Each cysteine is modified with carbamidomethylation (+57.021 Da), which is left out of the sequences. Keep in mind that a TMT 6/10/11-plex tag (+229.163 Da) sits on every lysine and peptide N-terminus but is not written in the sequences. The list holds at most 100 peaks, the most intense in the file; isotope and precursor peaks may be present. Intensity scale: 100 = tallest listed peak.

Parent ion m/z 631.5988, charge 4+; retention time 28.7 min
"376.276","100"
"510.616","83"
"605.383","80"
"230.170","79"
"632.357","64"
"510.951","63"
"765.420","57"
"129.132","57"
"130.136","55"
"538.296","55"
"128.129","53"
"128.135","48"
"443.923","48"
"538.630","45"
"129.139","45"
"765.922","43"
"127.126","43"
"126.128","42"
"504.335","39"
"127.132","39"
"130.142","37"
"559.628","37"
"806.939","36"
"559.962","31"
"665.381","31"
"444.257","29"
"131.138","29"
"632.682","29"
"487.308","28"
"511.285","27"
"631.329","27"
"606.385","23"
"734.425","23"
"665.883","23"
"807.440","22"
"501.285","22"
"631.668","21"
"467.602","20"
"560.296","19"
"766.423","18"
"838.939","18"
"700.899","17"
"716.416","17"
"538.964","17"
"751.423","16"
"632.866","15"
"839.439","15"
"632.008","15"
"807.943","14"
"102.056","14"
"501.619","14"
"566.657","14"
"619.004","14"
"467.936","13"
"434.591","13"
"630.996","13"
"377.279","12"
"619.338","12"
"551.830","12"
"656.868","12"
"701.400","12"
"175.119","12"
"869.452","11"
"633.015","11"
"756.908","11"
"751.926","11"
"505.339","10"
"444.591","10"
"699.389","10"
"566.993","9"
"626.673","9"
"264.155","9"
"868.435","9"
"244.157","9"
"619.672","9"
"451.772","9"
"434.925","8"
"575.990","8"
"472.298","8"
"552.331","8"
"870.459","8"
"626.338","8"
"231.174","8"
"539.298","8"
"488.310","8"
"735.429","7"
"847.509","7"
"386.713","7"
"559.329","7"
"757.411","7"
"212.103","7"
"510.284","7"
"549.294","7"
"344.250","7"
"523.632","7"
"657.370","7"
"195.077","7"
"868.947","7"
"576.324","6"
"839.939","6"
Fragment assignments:
m/z 376.276: y1
m/z 504.335: y2
m/z 605.383: y3
m/z 734.425: y4
m/z 847.509: y5
m/z 386.713: b5(2+)
m/z 665.381: b8(2+)
m/z 443.923: b8(3+)
m/z 700.899: b9(2+)
m/z 467.602: b9(3+)
m/z 765.420: b10(2+)
m/z 510.616: b10(3+)
m/z 838.939: b11(2+)
m/z 559.628: b11(3+)
m/z 487.308: y2-17
m/z 244.157: y2-17(2+)
m/z 716.416: y4-18
m/z 656.868: b8-17(2+)
m/z 756.908: b10-17(2+)
m/z 102.056: imm. E
m/z 230.170: tag ion
m/z 126.128: reporter
m/z 127.126: reporter
m/z 127.132: reporter
m/z 128.129: reporter
m/z 128.135: reporter
m/z 129.132: reporter
m/z 129.139: reporter
m/z 130.136: reporter
m/z 130.142: reporter
m/z 131.138: reporter
m/z 231.174: tag ion+i
m/z 377.279: y1+i
m/z 444.257: b8(3+)+i
m/z 444.591: b8(3+)+2i
m/z 467.936: b9(3+)+i
m/z 488.310: y2-17+i
m/z 505.339: y2+i
m/z 510.951: b10(3+)+i
m/z 511.285: b10(3+)+2i
m/z 559.962: b11(3+)+i
m/z 560.296: b11(3+)+2i
m/z 606.385: y3+i
m/z 657.370: b8-17(2+)+i
m/z 665.883: b8(2+)+i
m/z 701.400: b9(2+)+i
m/z 735.429: y4+i
m/z 757.411: b10-17(2+)+i
m/z 765.922: b10(2+)+i
m/z 766.423: b10(2+)+2i
m/z 839.439: b11(2+)+i
m/z 839.939: b11(2+)+2i
Match: RGEAEKAEAEM(+15.99)LETQK, probability 0.99
Molecular formula: C98[13C]12H186N25[15N]3O36S; Monoisotopic mass: 2522.3619 Da; Matched intensity: 69%; Cleavages seen: 9 of 15; Source protein: EH domain-binding protein 1-like protein 1 (Ehbp1l1, Q99MS7); Protein's organism: Mus musculus

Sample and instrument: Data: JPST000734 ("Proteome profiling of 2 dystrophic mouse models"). Sample origin: Mus musculus. Digestion of the proteins employed trypsin. The instrument in this experiment was Q Exactive; ions were fragmented by HCD.